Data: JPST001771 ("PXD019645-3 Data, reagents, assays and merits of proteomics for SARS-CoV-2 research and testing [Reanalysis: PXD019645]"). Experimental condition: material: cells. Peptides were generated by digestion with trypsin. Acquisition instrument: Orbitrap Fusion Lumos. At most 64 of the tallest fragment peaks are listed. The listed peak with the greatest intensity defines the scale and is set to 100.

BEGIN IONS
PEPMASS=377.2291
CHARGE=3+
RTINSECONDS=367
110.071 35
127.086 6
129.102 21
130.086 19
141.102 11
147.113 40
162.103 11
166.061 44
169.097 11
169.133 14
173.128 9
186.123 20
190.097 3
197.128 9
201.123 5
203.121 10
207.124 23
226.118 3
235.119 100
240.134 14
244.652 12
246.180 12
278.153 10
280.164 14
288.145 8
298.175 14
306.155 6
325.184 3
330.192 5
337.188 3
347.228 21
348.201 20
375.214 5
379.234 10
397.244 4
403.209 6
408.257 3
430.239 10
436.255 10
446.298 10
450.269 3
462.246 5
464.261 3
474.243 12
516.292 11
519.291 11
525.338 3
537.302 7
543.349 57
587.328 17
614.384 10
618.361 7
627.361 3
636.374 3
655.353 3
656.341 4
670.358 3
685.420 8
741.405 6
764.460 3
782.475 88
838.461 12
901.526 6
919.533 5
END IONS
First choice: LPHPAAPVTVK (confident, 99%)
Modifications: none | Calculated monoisotopic mass: 1128.6655 Da | Matched intensity: 75% | Bonds covered: 9 of 10 | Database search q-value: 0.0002 | Measured neutral mass: 1128.665 Da | Order not shown by the fragments: L1-P2
Assignments: y1 at 147.11 | y2 at 246.18 | y3 at 347.23 | y4 at 446.30 | y5 at 543.35 | y6 at 614.38 | y7 at 685.42 | y8 at 782.48 | y9 at 919.53 | b3 at 348.20 | b5 at 516.29 | b6 at 587.33 | y1-H2O at 129.10 | y1-NH3 at 130.09 | y5-H2O at 525.34 | y8-H2O at 764.46 | y9-H2O at 901.53 | b3-H2O at 330.19 | internal-PA-CO at 141.10 | internal-PA at 169.10 | internal-PV-CO at 169.13 | internal-VT-CO at 173.13 | internal-PV at 197.13 | internal-VT at 201.12 | internal-PH-CO at 207.12 | internal-PH at 235.12 | internal-PAA at 240.13 | internal-PVT-H2O at 280.16 | internal-PVT at 298.18 | internal-HPA at 306.16 | internal-PAAP at 337.19 | internal-PVTV at 397.24 | internal-PHPA at 403.21 | internal-PAAPV at 436.26 | internal-PHPAA at 474.24 | internal-PAAPVT at 537.30 | Imm-H at 110.07